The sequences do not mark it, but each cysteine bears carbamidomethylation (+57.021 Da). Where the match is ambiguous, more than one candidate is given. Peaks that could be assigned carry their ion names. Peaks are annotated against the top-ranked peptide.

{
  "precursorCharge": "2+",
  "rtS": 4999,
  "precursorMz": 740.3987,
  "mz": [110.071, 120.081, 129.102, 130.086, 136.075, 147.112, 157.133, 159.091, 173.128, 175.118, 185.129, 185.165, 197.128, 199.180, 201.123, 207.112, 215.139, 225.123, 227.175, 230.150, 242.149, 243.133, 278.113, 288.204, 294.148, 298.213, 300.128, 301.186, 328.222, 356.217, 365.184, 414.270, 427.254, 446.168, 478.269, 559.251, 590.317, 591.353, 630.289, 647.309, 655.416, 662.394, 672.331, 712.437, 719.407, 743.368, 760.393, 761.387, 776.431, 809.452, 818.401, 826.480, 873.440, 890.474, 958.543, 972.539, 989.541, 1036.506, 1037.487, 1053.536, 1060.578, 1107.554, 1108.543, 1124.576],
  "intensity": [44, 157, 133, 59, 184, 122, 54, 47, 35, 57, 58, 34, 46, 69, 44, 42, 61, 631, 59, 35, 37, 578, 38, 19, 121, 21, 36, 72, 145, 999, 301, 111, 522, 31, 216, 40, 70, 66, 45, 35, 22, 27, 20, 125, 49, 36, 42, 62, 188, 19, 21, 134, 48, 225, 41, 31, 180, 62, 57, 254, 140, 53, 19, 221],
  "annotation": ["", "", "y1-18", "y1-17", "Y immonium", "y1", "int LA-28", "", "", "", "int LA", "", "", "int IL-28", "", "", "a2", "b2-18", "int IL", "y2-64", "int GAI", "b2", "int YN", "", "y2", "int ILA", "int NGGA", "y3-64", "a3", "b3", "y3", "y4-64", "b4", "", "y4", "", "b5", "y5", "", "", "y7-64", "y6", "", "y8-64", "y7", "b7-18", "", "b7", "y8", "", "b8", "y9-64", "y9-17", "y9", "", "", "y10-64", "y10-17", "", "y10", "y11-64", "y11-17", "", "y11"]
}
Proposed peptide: (+42.01)-SILAYNGGAIIAM(+15.99)K (0.99)
Modifications: acetylation on the N-terminus and oxidation on M13
Chemical formula: C66H110N16O20S
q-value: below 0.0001
From protein: Proteasome subunit beta (100116439, A0A7M7G0S6)
Precursor neutral mass: 1478.783 Da
Order not shown by the fragments: S1-I2

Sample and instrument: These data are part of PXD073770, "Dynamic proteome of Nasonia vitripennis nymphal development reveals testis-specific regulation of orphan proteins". The sample material stems from Nasonia vitripennis. Cleaved with trypsin. Acquisition was done on Q Exactive HF.